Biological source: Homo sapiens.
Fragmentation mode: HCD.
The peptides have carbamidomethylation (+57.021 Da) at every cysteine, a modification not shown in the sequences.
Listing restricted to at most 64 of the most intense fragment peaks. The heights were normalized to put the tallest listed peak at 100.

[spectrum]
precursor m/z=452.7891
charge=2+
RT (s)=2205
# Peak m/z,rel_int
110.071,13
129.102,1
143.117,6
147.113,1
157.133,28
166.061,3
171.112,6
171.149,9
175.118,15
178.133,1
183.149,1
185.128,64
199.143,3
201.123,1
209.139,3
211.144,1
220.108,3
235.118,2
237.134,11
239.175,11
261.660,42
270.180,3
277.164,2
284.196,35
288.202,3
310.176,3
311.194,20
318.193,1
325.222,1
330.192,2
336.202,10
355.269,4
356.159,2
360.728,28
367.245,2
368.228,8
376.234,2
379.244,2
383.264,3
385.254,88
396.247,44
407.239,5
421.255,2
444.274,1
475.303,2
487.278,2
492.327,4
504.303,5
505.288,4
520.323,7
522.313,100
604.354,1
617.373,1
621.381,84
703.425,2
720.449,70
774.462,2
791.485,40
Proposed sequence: IAVVHPLR
Certainty: 99%
PTMs: none
Precursor error: -2.0 ppm
Backbone bonds with an ion: 7 of 7
From protein: G-protein coupled receptor 183 (GPR183, P32249)
Protein positions: 131-138
Organism: Homo sapiens
Order not shown by the fragments: none
Matched peaks:
175.118 → y1 +R
288.202 → y2 +L
385.254 → y3 +P
522.313 → y4 +H
261.660 → y4++
621.381 → y5 +V
311.194 → y5++
720.449 → y6 +V
360.728 → y6++
791.485 → y7 +A
396.247 → y7++
185.128 → b2 +IA
284.196 → b3 +V
383.264 → b4 +V
520.323 → b5 +H
617.373 → b6 +P
367.245 → y3-H2O
368.228 → y3-NH3
504.303 → y4-H2O
505.288 → y4-NH3
604.354 → y5-NH3
703.425 → y6-NH3
774.462 → y7-NH3
157.133 → a2
355.269 → a4
492.327 → a5
444.274 → parent-NH3++
143.117 → int. AV-CO
171.112 → int. AV
171.149 → int. VV-CO
183.149 → int. PL-CO
199.143 → int. VV
209.139 → int. VH-CO
211.144 → int. PL
235.118 → int. HP
237.134 → int. VH
270.180 → int. AVV
336.202 → int. VVH
407.239 → int. AVVH
110.071 → imm. H